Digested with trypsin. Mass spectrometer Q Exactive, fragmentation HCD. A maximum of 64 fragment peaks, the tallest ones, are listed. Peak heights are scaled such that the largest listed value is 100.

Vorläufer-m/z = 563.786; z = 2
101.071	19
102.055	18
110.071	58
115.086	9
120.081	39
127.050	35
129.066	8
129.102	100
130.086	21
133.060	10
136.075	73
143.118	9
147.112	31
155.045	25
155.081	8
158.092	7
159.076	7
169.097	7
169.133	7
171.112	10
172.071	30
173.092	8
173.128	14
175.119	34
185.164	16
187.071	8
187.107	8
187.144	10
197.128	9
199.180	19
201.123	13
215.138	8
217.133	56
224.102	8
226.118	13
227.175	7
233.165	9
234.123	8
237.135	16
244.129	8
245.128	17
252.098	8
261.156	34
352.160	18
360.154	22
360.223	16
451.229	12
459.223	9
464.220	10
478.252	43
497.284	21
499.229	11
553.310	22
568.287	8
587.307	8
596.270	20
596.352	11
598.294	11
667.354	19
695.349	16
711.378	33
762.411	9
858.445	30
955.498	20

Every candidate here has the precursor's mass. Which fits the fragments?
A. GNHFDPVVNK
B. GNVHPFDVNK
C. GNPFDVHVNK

C

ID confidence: near certain
Peak labels:
129.102 y1-H2O
110.071 H immonium
478.252 y8++
120.081 F immonium
261.156 y2
711.378 y6
147.112 y1
858.445 y7
172.071 b2
155.045 b2-NH3
360.154 int PFD
497.284 y4
130.086 y1-NH3
955.498 y8
352.160 int DVH
695.349 int PFDVHV
360.223 y3
451.229 int DVHV
499.229 int FDVH
596.352 y5
459.223 int PFDV
252.098 b3-NH3
244.129 y2-NH3